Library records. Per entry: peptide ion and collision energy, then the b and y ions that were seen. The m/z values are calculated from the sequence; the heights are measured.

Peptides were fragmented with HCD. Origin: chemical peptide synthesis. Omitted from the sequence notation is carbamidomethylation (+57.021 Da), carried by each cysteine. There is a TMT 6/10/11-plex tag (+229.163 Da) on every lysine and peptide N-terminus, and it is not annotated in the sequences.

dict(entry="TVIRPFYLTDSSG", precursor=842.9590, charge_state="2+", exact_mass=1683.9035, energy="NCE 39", m_z=np.array([163.071, 250.103, 331.218, 430.286, 466.178, 472.300, 543.370, 553.832, 610.374, 660.898, 699.471, 718.411, 761.927, 805.443, 1106.656, 1219.740, 1255.632, 1354.700, 1435.815]), height=np.array([20, 7, 32, 46, 4, 7, 24, 12, 10, 9, 4, 100, 9, 3, 7, 3, 5, 5, 5]), annotation=["y2", "y3", "b1", "b2", "y5", "b6^2+", "b3", "b7^2+", "b8^2+", "b9^2+", "b4", "b10^2+", "b11^2+", "b12^2+", "b7", "b8", "y11", "y12", "b10"])

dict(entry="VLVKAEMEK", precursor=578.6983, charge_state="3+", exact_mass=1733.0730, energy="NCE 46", m_z=np.array([329.239, 376.276, 442.323, 449.828, 485.347, 505.318, 541.391, 549.868, 597.352, 636.359, 646.886, 703.428, 765.401, 836.439]), height=np.array([100, 67, 98, 15, 9, 25, 52, 21, 8, 33, 9, 13, 23, 39]), annotation=["b1", "y1", "b2", "b4^2+", "b5^2+", "y2", "b3", "b6^2+", "y6^2+", "y3", "y7^2+", "y8^2+", "y4", "y5"])

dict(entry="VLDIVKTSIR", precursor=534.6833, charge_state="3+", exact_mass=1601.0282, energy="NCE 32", m_z=np.array([175.119, 288.203, 329.239, 375.235, 417.274, 442.323, 466.808, 476.283, 523.350, 557.350, 563.884, 580.864, 614.407, 637.406, 657.924, 670.434, 714.466, 769.502, 833.541]), height=np.array([28, 1, 10, 2, 2, 4, 2, 3, 100, 53, 19, 6, 10, 23, 29, 10, 26, 1, 2]), annotation=["y1", "y2", "b1", "y3", "y5^2+", "b2", "y6^2+", "y4", "y7^2+", "b3", "b6^2+", "y8^2+", "b7^2+", "y9^2+", "b8^2+", "b4", "b9^2+", "b5", "y5"])

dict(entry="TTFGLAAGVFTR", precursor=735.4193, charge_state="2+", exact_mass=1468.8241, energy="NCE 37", m_z=np.array([175.119, 276.167, 331.218, 423.235, 432.266, 446.256, 522.303, 579.334, 636.355, 650.362, 749.440, 820.477, 834.483, 891.505, 948.535, 1038.573, 1047.604, 1139.621, 1194.672, 1295.720]), height=np.array([88, 14, 70, 15, 54, 17, 6, 45, 66, 23, 82, 64, 16, 91, 100, 41, 39, 63, 10, 20]), annotation=["y1", "y2", "b1", "y3", "b2", "y9^2+", "y4", "b3", "b4", "y6", "b5", "b6", "y8", "y9", "b8", "y10", "b9", "y11", "b10", "b11"])

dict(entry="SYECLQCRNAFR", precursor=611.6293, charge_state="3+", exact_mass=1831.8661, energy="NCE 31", m_z=np.array([175.119, 317.202, 322.187, 393.224, 412.203, 476.233, 480.266, 507.267, 532.775, 609.308, 612.790, 663.810, 677.311, 720.832, 756.350, 758.843, 769.339, 829.884, 882.423, 1010.481, 1064.542]), height=np.array([96, 15, 11, 11, 4, 7, 19, 22, 4, 63, 37, 19, 4, 30, 67, 19, 59, 100, 26, 11, 7]), annotation=["y1", "b1", "y2", "y3", "y6^2+", "y7^2+", "b2", "y4", "y8^2+", "b3", "y9^2+", "b8^2+", "y10^2+", "b9^2+", "b10^2+", "y11^2+", "b4", "b11^2+", "b5", "b6", "y8"])

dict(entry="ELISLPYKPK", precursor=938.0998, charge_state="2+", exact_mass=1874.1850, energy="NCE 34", m_z=np.array([359.213, 376.276, 472.297, 473.328, 545.855, 585.381, 602.397, 645.913, 672.413, 701.939, 702.455, 750.466, 758.997, 785.497, 830.586, 882.550, 993.650, 1045.613, 1090.703, 1203.786, 1290.819, 1402.871, 1403.903, 1516.987]), height=np.array([35, 5, 50, 77, 21, 50, 7, 7, 53, 30, 17, 1, 8, 54, 12, 2, 5, 5, 100, 12, 28, 17, 18, 5]), annotation=["b1", "y1", "b2", "y2", "y5^2+", "b3", "y6^2+", "y7^2+", "b4", "b8^2+", "y8^2+", "b9^2+", "y9^2+", "b5", "y3", "b6", "y4", "b7", "y5", "y6", "y7", "b8", "y8", "y9"])

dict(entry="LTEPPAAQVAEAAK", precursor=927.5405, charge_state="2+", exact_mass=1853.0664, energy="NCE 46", m_z=np.array([343.254, 376.276, 444.302, 447.313, 518.350, 573.345, 647.393, 670.397, 718.430, 767.450, 817.498, 838.487, 909.524, 945.557, 1016.594, 1037.583, 1087.631, 1184.684, 1281.736]), height=np.array([100, 50, 66, 28, 29, 59, 12, 13, 18, 1, 7, 7, 4, 2, 2, 3, 1, 2, 2]), annotation=["b1", "y1", "b2", "y2", "y3", "b3", "y4", "b4", "y5", "b5", "y6", "b6", "b7", "y7", "y8", "b8", "y9", "y10", "y11"])

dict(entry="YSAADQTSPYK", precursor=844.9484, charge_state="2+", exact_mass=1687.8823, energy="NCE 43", m_z=np.array([376.276, 393.234, 480.266, 539.339, 551.303, 622.340, 636.392, 723.424, 737.367, 824.472, 865.425, 952.530, 966.473, 1053.505, 1067.557, 1138.594]), height=np.array([88, 75, 86, 17, 51, 31, 88, 30, 100, 9, 27, 7, 9, 6, 3, 2]), annotation=["y1", "b1", "b2", "y2", "b3", "b4", "y3", "y4", "b5", "y5", "b6", "y6", "b7", "b8", "y7", "y8"])

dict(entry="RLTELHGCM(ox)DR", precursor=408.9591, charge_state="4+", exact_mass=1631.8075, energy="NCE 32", m_z=np.array([175.119, 193.639, 290.146, 299.110, 300.705, 327.201, 327.620, 346.208, 365.226, 386.271, 396.150, 399.552, 421.768, 437.181, 452.692, 486.906, 490.298, 517.213, 518.809, 567.737, 597.212, 598.824, 654.233, 729.446, 842.530]), height=np.array([29, 6, 9, 5, 3, 39, 3, 13, 100, 1, 5, 8, 80, 9, 2, 3, 18, 1, 11, 1, 4, 2, 14, 9, 6]), annotation=["y1", "b1^2+", "y2", "y4^2+", "b3^2+", "b6^3+", "y5^2+", "b7^3+", "b4^2+", "b1", "y6^2+", "b8^3+", "b5^2+", "y3", "y7^2+", "b10^3+", "b6^2+", "y8^2+", "b7^2+", "y9^2+", "y4", "b8^2+", "y5", "b4", "b5"])

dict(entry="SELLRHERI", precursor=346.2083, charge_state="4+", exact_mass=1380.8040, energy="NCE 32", m_z=np.array([275.168, 277.656, 288.203, 317.202, 355.706, 412.248, 414.761, 417.246, 417.577, 446.245, 468.791, 533.312, 554.305, 559.329]), height=np.array([2, 6, 7, 42, 90, 100, 3, 13, 1, 50, 18, 2, 12, 5]), annotation=["y6^3+", "y4^2+", "y2", "b1", "y5^2+", "y6^2+", "b5^2+", "y3", "b8^3+", "b2", "y7^2+", "y8^2+", "y4", "b3"])

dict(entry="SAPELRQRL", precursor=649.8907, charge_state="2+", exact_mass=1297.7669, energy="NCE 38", m_z=np.array([132.102, 288.203, 317.202, 343.227, 388.239, 416.262, 442.264, 456.275, 491.793, 506.293, 584.343, 614.335, 685.447, 727.419, 883.520, 911.542, 982.579, 1011.578]), height=np.array([1, 6, 21, 2, 25, 11, 9, 2, 4, 5, 100, 42, 17, 9, 4, 12, 5, 6]), annotation=["y1", "y2", "b1", "y5^2+", "b2", "y3", "b6^2+", "y7^2+", "y8^2+", "b7^2+", "b8^2+", "b4", "y5", "b5", "b6", "y7", "y8", "b7"])

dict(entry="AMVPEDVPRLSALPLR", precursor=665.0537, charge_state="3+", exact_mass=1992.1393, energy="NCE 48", m_z=np.array([175.119, 288.203, 301.207, 385.256, 432.248, 463.301, 498.340, 511.827, 531.316, 561.361, 569.377, 612.834, 618.875, 656.409, 712.892, 731.922, 748.411, 757.412, 769.493, 872.439, 971.507]), height=np.array([79, 2, 69, 17, 100, 2, 6, 8, 59, 16, 5, 2, 2, 12, 3, 2, 4, 3, 10, 15, 3]), annotation=["y1", "y2", "b1", "y3", "b2", "y8^2+", "y4", "y9^2+", "b3", "y10^2+", "y5", "b9^2+", "y11^2+", "y6", "b11^2+", "y13^2+", "b12^2+", "b5", "y7", "b6", "b7"])

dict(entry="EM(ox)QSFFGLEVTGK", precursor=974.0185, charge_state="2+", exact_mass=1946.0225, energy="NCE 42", m_z=np.array([359.213, 376.276, 433.297, 506.248, 534.345, 633.413, 721.339, 762.456, 868.407, 875.540, 932.561, 1072.497, 1079.630, 1185.581, 1226.698, 1313.730, 1441.789]), height=np.array([100, 38, 67, 6, 64, 30, 5, 16, 4, 8, 17, 2, 9, 1, 4, 4, 1]), annotation=["b1", "y1", "y2", "b2", "y3", "y4", "b4", "y5", "b5", "y6", "y7", "b7", "y8", "b8", "y9", "y10", "y11"])